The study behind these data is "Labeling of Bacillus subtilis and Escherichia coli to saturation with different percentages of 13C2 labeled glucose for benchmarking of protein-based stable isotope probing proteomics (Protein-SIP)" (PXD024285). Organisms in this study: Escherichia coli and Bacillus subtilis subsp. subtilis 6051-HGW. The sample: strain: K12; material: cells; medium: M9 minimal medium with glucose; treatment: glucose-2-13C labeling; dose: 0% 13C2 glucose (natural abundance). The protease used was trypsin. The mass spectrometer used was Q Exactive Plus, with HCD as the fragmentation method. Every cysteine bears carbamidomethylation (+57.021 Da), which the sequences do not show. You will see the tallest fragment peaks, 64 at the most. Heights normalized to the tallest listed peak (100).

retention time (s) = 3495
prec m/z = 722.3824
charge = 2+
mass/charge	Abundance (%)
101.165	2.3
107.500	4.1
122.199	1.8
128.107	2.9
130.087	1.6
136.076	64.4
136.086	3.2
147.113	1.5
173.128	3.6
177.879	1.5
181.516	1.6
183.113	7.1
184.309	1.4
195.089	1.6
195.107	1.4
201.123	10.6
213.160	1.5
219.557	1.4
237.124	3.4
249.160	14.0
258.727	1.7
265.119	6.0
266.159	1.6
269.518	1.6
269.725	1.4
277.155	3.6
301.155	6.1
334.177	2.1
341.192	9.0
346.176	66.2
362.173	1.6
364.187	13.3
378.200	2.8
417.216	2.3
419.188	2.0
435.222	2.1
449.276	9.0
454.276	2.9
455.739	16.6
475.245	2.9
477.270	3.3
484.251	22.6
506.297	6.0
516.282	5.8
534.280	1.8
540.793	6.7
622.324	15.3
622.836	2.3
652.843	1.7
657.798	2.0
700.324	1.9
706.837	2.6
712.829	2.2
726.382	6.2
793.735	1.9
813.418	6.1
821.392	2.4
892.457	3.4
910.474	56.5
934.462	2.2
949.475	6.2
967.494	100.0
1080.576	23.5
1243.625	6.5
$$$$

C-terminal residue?
The residue is lysine (K).

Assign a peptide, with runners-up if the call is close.
1) VTYLGPSGSQIGHK (confidence 99%)

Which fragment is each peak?
147.113 → y1
341.192 → y3
454.276 → y4
726.382 → y7
813.418 → y8
910.474 → y9
455.739 → y9++
967.494 → y10
484.251 → y10++
1080.576 → y11
540.793 → y11++
622.324 → y12++
201.123 → b2
364.187 → b3
477.270 → b4
130.087 → y1-NH3
266.159 → y2-H2O
892.457 → y9-H2O
949.475 → y10-H2O
475.245 → y10-H2O++
183.113 → b2-H2O
346.176 → b3-H2O
516.282 → b5-H2O
173.128 → a2
449.276 → a4
195.089 → internal GH
237.124 → internal TY-CO
249.160 → internal YL-CO
265.119 → internal TY
277.155 → internal YL
334.177 → internal YLG
378.200 → internal TYL
435.222 → internal TYLG
136.076 → imm(Y)